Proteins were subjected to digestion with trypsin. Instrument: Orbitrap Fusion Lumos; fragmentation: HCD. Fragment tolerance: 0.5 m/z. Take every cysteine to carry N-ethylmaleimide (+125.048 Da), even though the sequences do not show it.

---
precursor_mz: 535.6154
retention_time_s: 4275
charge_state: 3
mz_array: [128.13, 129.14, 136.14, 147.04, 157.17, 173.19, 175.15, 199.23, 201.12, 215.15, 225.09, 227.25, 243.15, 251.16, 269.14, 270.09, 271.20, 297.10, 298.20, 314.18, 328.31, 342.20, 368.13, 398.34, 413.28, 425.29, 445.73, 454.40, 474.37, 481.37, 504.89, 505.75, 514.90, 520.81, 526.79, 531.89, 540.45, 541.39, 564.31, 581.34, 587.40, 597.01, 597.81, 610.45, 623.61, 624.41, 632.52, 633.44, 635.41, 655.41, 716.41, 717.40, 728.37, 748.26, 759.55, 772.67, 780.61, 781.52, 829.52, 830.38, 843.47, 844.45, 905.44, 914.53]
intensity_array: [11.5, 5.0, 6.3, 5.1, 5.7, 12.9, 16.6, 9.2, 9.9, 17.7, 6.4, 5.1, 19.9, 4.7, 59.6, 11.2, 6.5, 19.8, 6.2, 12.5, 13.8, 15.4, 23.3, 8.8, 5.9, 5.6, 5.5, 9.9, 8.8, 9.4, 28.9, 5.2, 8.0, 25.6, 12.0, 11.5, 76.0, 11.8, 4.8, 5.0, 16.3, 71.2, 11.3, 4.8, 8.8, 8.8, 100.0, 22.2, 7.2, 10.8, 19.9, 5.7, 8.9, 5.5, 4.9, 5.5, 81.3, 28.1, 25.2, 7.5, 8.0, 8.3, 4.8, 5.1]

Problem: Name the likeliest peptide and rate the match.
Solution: CLALATHDNPLRR
P(correct): 0.99

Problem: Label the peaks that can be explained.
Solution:
mz,ion
157.17,y1-H2O+
175.15,y1+
201.12,a1+
314.18,a2+ or y2-NH3+
328.31,y5++
342.20,b2+
413.28,b3+
454.40,y7++
504.89,y8++
540.45,y9++
581.34,b10++
597.01,y10++
632.52,y11++
655.41,y5+

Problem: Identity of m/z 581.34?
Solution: The peak at m/z 581.34 belongs to b10++, i.e. the first 10 residues (CLALATHDNP), charge 2+.

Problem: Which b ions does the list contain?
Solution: b2, b3 and b10.

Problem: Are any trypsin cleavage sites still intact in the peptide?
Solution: Number missed: 1, directly after R12.

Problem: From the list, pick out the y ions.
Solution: y1, y5, y7, y8, y9, y10 and y11.